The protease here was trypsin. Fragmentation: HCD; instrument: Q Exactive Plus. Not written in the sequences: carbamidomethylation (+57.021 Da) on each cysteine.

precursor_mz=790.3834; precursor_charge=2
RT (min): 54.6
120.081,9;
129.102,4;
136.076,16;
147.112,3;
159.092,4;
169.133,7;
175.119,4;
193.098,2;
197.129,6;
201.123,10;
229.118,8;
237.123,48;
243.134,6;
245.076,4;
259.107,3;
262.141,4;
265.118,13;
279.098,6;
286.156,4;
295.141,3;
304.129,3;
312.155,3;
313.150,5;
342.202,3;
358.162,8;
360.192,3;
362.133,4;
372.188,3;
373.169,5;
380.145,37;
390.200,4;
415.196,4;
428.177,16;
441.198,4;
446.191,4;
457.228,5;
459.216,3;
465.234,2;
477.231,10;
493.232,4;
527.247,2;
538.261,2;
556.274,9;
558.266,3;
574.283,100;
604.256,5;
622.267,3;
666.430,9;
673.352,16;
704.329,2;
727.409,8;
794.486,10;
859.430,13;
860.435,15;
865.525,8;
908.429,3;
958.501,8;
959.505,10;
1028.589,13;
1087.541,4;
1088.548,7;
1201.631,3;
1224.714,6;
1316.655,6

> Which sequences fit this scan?
1) TYDLEVWVPSQDK	confident

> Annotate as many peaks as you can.
129.102 is y1-H2O, 136.076 is imm. Y, 147.112 is y1, 159.092 is imm. W, 169.133 is int(VP-CO), 197.129 is int(VP), 201.123 is int(DL-CO), 229.118 is int(DL), 237.123 is a2, 243.134 is int(LE), 262.141 is y2, 265.118 is b2, 279.098 is int(YD), 286.156 is int(VW), 295.141 is int(PSQ-H2O), 313.150 is int(PSQ), 342.202 is int(LEV), 358.162 is int(DLE), 362.133 is b3-H2O, 372.188 is y3-H2O, 373.169 is y3-NH3, 380.145 is b3, 390.200 is y3, 415.196 is int(EVW), 428.177 is int(PSQD), 457.228 is int(DLEV), 459.216 is y4-H2O, 465.234 is a4, 477.231 is y4, 493.232 is b4, 556.274 is y5-H2O, 574.283 is y5, 604.256 is b5-H2O, 622.267 is b5, 673.352 is y6, 859.430 is y7, 958.501 is y8, 1087.541 is y9

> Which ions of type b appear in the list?
b2, b3, b4 and b5.

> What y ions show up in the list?
y1, y2, y3, y4, y5, y6, y7, y8 and y9.